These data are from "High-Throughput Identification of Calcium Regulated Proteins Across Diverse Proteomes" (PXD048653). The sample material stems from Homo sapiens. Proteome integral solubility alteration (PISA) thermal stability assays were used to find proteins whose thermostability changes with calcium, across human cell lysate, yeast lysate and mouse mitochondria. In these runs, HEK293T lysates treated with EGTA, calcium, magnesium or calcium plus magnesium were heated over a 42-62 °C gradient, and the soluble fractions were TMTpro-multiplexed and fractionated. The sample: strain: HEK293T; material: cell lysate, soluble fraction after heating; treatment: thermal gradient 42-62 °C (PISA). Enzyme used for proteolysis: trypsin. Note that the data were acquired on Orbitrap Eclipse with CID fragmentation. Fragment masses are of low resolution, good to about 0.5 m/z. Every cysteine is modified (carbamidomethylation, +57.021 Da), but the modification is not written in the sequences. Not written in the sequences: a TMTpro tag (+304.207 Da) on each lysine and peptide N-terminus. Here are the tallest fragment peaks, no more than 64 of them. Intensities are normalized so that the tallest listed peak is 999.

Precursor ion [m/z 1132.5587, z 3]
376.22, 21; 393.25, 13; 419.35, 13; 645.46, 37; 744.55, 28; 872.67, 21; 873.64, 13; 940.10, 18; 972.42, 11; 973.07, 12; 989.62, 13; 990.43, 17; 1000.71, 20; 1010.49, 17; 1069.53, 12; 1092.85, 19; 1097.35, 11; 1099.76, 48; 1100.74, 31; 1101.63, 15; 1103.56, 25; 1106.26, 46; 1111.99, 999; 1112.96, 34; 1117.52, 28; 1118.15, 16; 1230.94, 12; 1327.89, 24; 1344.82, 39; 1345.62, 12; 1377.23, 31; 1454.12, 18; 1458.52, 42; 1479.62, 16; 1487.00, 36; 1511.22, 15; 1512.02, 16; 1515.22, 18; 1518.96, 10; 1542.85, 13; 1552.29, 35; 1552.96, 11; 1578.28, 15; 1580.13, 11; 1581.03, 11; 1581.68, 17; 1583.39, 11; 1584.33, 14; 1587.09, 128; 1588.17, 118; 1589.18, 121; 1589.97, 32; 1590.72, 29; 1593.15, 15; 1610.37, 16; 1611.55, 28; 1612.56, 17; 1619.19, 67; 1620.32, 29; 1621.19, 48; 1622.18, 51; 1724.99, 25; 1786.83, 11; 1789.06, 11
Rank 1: GGPEVQQVPAGERPLWFICSGM(+15.99)GTQW(+31.99)R (speculative); alternatively GGPEVQQVPAGERPLW(+31.99)FICSGM(+15.99)GTQWR (speculative)
Too few site-determining ions to place the modification firmly.
Observed mass: 3394.654 Da
Annotation for the leading candidate: 376.22 y2-NH3; 645.46 b4; 744.55 b5; 872.67 b6; 873.64 b6 isotope; 1099.76 b8; 1611.55 b26++